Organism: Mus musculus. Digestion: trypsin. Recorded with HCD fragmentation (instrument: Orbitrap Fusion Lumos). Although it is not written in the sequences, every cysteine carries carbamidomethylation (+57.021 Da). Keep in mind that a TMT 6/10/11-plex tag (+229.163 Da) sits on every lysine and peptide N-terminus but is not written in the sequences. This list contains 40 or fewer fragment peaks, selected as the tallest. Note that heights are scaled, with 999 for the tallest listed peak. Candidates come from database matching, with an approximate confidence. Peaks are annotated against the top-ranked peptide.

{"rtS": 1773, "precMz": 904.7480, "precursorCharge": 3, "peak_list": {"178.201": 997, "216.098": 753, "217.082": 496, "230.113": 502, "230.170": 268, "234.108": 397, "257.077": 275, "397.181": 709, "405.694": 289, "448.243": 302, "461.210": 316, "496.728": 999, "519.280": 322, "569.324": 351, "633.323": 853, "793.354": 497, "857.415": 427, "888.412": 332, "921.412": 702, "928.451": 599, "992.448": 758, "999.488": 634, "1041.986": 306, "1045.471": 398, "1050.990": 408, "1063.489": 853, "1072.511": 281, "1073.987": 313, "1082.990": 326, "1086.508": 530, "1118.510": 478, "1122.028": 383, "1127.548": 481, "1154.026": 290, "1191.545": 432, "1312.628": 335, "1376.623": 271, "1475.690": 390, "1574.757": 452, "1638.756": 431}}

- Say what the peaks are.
  m/z 234.108: y2+ +QS
m/z 448.243: b2+ +AM[+15.9949]
m/z 519.280: b3+ +A
m/z 633.323: b4+ +N
m/z 793.354: b5+ +C
m/z 921.412: b6+ +Q
m/z 992.448: b7+ +A
m/z 1063.489: b8+ +A
m/z 1191.545: b9+ +Q
m/z 1376.623: b11+ +GQ
m/z 1638.756: b13+ +YV
m/z 888.412: b14++ +H
m/z 1082.990: b19++
m/z 1118.510: b20++ +A
m/z 1154.026: b21++ +A
m/z 216.098: y2-H2O+
m/z 217.082: y2-NH3+
m/z 569.324: b4-CH4SO+
m/z 857.415: b6-CH4SO+
m/z 928.451: b7-CH4SO+
m/z 999.488: b8-CH4SO+
m/z 1045.471: b8-H2O+
m/z 1127.548: b9-CH4SO+
m/z 1312.628: b11-CH4SO+
m/z 1475.690: b12-CH4SO+
m/z 1574.757: b13-CH4SO+
m/z 1073.987: b19-H2O++
m/z 230.113: internal TQ
m/z 230.170: cleaved tag

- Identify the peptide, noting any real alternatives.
  1) AM[+15.9949]ANCQAAQGQYVHTGSSGAAATQS (confident)

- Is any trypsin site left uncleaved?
  It has none.

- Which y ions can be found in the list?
  y2.

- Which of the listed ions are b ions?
  b2, b3, b4, b5, b6, b7, b8, b9, b11, b13, b14, b19, b20 and b21.

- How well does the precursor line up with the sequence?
  Computed m/z 904.7483, giving -0.3 ppm error.